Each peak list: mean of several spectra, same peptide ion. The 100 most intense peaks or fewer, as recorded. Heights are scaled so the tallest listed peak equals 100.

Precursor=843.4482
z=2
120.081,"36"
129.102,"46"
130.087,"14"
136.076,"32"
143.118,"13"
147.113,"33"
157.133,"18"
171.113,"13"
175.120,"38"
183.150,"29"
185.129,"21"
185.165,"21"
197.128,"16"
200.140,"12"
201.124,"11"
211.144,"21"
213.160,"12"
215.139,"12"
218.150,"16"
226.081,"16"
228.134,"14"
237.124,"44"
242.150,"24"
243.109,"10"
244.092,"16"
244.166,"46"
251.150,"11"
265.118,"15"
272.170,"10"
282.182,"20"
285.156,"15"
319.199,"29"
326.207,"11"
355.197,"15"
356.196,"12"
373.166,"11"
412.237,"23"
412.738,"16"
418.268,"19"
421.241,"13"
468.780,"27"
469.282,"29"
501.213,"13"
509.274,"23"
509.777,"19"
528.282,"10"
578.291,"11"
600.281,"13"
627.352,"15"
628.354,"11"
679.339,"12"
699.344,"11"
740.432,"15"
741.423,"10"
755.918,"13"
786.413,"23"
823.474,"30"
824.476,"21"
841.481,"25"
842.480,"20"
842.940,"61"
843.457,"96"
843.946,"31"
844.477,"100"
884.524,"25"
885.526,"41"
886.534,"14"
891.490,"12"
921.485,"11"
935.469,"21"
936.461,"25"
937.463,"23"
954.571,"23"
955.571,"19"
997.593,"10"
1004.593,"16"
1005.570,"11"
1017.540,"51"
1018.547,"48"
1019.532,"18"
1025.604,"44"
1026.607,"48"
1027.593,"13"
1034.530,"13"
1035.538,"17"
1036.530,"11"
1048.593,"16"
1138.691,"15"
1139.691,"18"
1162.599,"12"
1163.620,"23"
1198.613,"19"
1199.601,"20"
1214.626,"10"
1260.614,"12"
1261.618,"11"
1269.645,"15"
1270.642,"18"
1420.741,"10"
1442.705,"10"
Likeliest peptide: LALQNEPSGMQVVTAK
Estimated probability: 90%
Formula: C72H124N20O24S; Backbone bonds with an ion: 7 of 15; From protein: Lon protease (lon, P0A9M0); Protein positions: 769-784; Species: Escherichia coli
Annotation:
  129.102 y1-18
  130.087 y1-17
  147.113 y1
  157.133 a2
  185.129 b2
  200.140 y2-18
  201.124 y2-17
  218.150 y2
  319.199 y3
  418.268 y4
  509.274 y10(2+)
  509.777 y10(2+) isotope
  843.457 p(2+)
  843.946 p(2+) isotope
  1017.540 y10
  1018.547 y10 isotope
  1260.614 y12
  1261.618 y12 isotope

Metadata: The sample under study is from Escherichia coli. Note that fragmentation was by HCD.